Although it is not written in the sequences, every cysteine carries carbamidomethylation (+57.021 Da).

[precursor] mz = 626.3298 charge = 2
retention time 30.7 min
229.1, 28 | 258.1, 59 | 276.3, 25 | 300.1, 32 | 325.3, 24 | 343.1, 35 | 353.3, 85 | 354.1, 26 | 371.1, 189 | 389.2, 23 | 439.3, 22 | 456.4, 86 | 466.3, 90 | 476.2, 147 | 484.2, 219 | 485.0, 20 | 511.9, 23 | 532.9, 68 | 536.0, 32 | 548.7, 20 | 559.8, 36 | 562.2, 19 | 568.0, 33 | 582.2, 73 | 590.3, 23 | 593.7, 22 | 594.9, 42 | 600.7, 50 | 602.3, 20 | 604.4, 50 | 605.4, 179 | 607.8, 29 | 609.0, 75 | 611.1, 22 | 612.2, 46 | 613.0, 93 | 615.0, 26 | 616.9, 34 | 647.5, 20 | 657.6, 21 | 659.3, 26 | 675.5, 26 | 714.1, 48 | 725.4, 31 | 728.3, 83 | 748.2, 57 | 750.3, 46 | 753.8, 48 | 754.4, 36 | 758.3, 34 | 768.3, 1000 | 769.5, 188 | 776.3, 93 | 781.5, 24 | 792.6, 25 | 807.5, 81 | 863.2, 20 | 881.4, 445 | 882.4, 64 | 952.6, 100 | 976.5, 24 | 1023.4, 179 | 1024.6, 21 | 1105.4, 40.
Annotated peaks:
mz,ion
389.2,y3
476.2,y4
605.4,y5
768.3,y6
881.4,y7
952.6,y8
1023.4,y9
229.1,b2
300.1,b3
371.1,b4
484.2,b5
776.3,b7
976.5,b9
1105.4,b10
258.1,y2-H2O
750.3,y6-H2O
466.3,b5-H2O
758.3,b7-H2O
343.1,a4
485.0,b5 M+1
769.5,y6 M+1
882.4,y7 M+1
1024.6,y9 M+1
Best hit: LDAAIYESLEK, very high, 99%
PTMs: none | Chemical formula: C56H90N12O20 | Intensity explained: 66% | Bond coverage: 9 of 10 | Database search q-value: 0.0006 | Source protein: RuvB-like helicase (Tb04.2L9.390, Q581V4) | Protein positions: 175-185 | Species: Trypanosoma brucei | Neutral mass: 1250.645 Da

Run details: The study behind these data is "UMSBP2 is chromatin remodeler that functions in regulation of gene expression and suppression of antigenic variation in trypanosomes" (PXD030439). Source species: Trypanosoma brucei. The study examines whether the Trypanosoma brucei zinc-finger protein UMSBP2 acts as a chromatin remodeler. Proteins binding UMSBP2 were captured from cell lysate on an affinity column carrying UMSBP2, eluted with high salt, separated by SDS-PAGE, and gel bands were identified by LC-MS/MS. Conditions of this sample: material: cell lysate; treatment: affinity pull-down with TbUMSBP2 bait; extract: high-salt eluate, SDS-PAGE gel band, tryptic digest. The proteins were cleaved with trypsin. Note that the data were acquired on LTQ Orbitrap with CID fragmentation. MS2 resolution: low (0.5 m/z tolerance).